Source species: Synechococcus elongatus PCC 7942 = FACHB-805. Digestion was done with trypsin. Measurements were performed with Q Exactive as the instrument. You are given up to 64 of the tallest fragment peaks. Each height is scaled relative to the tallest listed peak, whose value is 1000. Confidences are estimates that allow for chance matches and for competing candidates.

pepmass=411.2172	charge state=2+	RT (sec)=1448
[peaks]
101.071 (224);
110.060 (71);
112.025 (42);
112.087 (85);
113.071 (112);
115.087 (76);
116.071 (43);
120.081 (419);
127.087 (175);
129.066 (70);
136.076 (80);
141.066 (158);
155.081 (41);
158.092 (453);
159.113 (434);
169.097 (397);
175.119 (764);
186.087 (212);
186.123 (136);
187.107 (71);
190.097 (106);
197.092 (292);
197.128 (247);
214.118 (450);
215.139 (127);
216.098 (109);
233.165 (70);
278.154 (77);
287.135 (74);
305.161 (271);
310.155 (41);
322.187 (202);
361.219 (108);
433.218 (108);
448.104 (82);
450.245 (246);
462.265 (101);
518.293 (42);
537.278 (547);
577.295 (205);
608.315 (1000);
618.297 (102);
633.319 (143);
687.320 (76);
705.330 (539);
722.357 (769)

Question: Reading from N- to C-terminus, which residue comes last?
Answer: Arginine [R].

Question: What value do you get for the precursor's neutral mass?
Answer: Computed: 820.420 Da. Method: (m/z − 1.00728) × 2.

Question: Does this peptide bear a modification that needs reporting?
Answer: No, there is none to report.

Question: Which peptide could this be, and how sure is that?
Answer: VNASQFR
Confidence: 0.99

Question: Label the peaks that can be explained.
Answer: y5+ (608.315); y6+ (722.357); y1+ (175.119); y4+ (537.278); y6-NH3+ (705.330); y1-NH3+ (158.092); b2+ (214.118); imm. F (120.081); b2-NH3+ (197.092); y2-NH3+ (305.161); y3+ (450.245); imm. Q (101.071); internal NA (186.087); y2+ (322.187); a2+ (186.123); internal SQ (216.098); y3-NH3+ (433.218); imm. R-NH3 (112.087); internal ASQ (287.135)